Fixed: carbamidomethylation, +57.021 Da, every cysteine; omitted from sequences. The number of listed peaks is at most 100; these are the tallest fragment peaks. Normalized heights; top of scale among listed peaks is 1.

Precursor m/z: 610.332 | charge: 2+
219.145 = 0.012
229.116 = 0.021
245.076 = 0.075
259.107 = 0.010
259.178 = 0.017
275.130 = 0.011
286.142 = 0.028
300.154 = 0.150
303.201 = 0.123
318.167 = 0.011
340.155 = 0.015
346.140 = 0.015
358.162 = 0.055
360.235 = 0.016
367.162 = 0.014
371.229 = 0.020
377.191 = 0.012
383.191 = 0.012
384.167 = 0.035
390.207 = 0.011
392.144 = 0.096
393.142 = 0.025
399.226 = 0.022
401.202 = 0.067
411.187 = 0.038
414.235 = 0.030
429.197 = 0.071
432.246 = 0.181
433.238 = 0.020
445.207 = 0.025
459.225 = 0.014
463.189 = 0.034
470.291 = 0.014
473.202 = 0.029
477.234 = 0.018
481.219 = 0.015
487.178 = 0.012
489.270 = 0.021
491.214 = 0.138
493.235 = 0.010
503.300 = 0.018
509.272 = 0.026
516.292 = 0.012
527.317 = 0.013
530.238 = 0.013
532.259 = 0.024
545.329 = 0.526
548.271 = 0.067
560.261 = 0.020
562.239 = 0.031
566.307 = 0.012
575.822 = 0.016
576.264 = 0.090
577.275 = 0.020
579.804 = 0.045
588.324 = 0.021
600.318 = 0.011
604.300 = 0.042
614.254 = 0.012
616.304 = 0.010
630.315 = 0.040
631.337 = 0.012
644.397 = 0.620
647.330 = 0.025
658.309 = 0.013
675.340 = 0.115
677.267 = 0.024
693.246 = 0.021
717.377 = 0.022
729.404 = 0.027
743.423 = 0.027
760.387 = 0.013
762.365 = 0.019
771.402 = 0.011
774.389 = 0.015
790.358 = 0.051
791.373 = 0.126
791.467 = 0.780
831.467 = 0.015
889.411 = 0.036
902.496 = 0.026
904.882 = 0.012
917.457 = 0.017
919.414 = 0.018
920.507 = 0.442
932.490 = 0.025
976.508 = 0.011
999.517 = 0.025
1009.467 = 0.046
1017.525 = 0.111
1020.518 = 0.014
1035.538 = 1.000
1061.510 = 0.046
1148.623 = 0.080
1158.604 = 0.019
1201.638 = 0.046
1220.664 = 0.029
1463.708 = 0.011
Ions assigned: 303.201 is y3 | 432.246 is y4 | 545.329 is y5 | 644.397 is y6 | 791.467 is y7 | 920.507 is y8 | 1035.538 is y9 | 1148.623 is y10 | 300.154 is b3 | 429.197 is b4 | 576.264 is b5 | 675.340 is b6 | 917.457 is b8 | 414.235 is y4-18 | 527.317 is y5-18 | 902.496 is y8-18 | 1017.525 is y9-18 | 509.272 is y9-18(2+) | 566.307 is y10-17(2+) | 411.187 is b4-18 | 401.202 is a4 | 548.271 is a5 | 229.116 is int LD | 245.076 is int DE | 286.142 is int EGV | 358.162 is int LDE | 392.144 is int DEF | 399.226 is int VIEG | 489.270 is int EFVI | 491.214 is int DEFV
Rank 1: ALDEFVIEGVK (secure)
Mods: none
Formula: C56H90N12O18
Calculated mass: 1218.6496 Da
Matched intensity: 77%
Bond coverage: 8 of 10
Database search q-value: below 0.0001
Measured neutral mass: 1218.649 Da
Residues the ladder does not order: G9-K11

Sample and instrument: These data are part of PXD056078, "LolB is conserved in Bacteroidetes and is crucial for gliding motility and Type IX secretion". The sample under study is from Flavobacterium johnsoniae. The protease used was trypsin. Data acquired on timsTOF Pro.